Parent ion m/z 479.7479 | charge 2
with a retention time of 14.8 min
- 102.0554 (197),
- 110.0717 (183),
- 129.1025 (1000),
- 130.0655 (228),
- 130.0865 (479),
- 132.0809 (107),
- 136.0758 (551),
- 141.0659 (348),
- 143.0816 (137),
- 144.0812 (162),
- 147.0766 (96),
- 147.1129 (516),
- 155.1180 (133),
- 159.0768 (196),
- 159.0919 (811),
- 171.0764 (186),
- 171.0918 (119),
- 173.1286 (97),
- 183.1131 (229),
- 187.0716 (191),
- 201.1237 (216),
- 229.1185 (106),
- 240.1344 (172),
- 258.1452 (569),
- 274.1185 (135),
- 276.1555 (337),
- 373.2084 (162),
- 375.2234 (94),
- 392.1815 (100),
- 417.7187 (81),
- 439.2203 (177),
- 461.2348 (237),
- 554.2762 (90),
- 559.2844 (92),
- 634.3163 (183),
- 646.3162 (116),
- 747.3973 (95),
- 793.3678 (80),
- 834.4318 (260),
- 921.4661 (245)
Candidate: KYDIYEK 45% / KYDLYEK 45%
Measured neutral mass: 957.481 Da
Fragment annotation (top candidate):
mz,ion
147.1129,y(1)
276.1555,y(2)
439.2203,y(3)
129.1025,y(1)-18
130.0865,y(1)-17
258.1452,y(2)-18
392.1815,int YDI
102.0554,imm. E
136.0758,imm. Y

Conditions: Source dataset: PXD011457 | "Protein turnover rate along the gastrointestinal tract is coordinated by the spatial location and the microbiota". The sample was taken from Mus musculus. Experimental condition: fraction: SAX fraction pH 3. The digestion used trypsin. The method of fragmentation was HCD.